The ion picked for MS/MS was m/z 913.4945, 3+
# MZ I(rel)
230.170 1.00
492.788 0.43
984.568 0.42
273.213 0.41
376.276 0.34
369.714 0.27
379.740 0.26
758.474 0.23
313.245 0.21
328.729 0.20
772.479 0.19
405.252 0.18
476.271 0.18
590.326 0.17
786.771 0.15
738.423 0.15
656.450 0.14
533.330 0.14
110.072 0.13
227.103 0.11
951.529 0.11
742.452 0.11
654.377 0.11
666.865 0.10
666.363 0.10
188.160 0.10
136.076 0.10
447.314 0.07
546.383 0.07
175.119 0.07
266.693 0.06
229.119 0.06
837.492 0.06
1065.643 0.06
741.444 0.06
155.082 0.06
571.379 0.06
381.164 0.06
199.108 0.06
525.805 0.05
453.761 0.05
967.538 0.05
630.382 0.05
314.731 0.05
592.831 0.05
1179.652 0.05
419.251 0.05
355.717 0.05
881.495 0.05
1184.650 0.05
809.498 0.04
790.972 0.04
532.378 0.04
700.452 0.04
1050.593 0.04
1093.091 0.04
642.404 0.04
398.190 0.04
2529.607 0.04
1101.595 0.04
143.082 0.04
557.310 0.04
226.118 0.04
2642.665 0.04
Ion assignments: y1 +K(+229.16) at 376.276 | y2 +R at 532.378 | y2²⁺ at 266.693 | y4 +PE at 758.474 | y4²⁺ at 379.740 | y6 +PE at 984.568 | y6²⁺ at 492.788 | y7²⁺ +E at 557.310 | y8 +A at 1184.650 | y8²⁺ at 592.831 | y9²⁺ +F at 666.363 | y16³⁺ at 786.771 | b1 +(+229.16)-C(+47.98) at 381.164 | b2 +K(+229.16) at 738.423 | b2²⁺ at 369.714 | b3 +V at 837.492 | b3²⁺ at 419.251 | b4 +N at 951.529 | b4²⁺ at 476.271 | b5²⁺ +V at 525.805 | b6 +E at 1179.652 | b6²⁺ at 590.326 | y4-NH3 at 741.444 | y6-NH3 at 967.538 | a3 at 809.498 | internal-EP-CO at 199.108 | internal-EP at 227.103 | internal-VE at 229.119 | internal-K(+229.16)VN at 571.379 | cleaved tag at 230.170 | y9²⁺ M+1 at 666.865
Proposed peptide: (+229.16)-C(+47.98)K(+229.16)VNVEVEFAEPEPERK(+229.16)
ID confidence: probable, 90%
Other contenders: none
Modified residues: a TMT 6/10/11-plex tag on the N-terminus, trioxidation on C1, a TMT 6/10/11-plex tag on K2 and a TMT 6/10/11-plex tag on K17; Formula: C111[13C]12H199N26[15N]3O38S; Calculated monoisotopic mass: 2737.4565 Da; Backbone bonds with an ion: 13 of 16; Neutral mass: 2737.462 Da

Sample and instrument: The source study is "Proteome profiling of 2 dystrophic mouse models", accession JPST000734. Sample from Mus musculus. Sample conditions: strain: C57BL/6 background; material: tibialis anterior muscle; health: mixed: healthy and Duchenne muscular dystrophy models; time: 16 weeks of age; multiplexed genotypes: wild type, mdx, mdx52 (3 mice each); fraction: IEF fraction 69. The protein sample was treated with trypsin for digestion. Fragmentation by HCD; spectra measured on Q Exactive.